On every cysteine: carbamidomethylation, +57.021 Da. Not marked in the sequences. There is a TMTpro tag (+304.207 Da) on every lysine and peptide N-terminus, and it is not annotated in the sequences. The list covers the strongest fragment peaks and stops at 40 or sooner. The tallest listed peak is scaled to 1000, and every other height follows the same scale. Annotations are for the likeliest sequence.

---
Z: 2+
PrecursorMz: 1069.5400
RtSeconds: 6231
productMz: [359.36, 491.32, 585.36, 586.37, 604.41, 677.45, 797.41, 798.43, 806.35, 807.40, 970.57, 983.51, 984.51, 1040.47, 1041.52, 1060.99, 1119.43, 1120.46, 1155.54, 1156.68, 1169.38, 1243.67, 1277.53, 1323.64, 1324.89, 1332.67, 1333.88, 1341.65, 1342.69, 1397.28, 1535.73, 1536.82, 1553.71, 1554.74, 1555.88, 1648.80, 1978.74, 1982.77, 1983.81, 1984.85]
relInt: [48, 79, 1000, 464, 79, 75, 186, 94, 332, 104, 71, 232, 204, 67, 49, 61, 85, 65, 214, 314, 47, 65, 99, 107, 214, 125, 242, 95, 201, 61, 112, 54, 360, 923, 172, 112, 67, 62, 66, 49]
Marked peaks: 359.36: y3 +ALR | 585.36: y5 +PE | 797.41: y7 +PD | 983.51: y9 +SV | 1332.67: y12 +YAD | 491.32: b1 +W | 604.41: b2 +I | 806.35: b4 +SD | 1040.47: b6 +YA | 1155.54: b7 +D | 1341.65: b9 +SV | 1553.71: b11 +PD | 1323.64: b9-H2O | 1535.73: b11-H2O | 586.37: y5 13C | 798.43: y7 13C | 807.40: b4 13C | 1041.52: b6 13C | 1536.82: b11-H2O 13C
Peptide call: WISDYADSVPDPEALR, confident
PTMs: only the fixed ones
Chemical formula: C90[13C]7H145N21[15N]2O31
Calculated mass: 2137.0652 Da
Matched intensity: 54%
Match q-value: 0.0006

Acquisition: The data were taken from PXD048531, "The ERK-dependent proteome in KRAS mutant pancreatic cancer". The sample material stems from Homo sapiens. The study maps ERK-dependent protein and phosphosite changes in KRAS mutant pancreatic cancer cell lines treated with the selective ERK1/2 inhibitor SCH772984 or DMSO for 1 and 24 h. Each cell line forms one TMTpro 16-plex set (quadruplicates per condition and time), fractionated by high-pH reversed phase and analysed for global proteome and Fe-NTA/TiO2-enriched phosphoproteome. The protease here was trypsin. Setup: Orbitrap Fusion Lumos, CID. Fragment masses are of low resolution, good to about 0.5 m/z.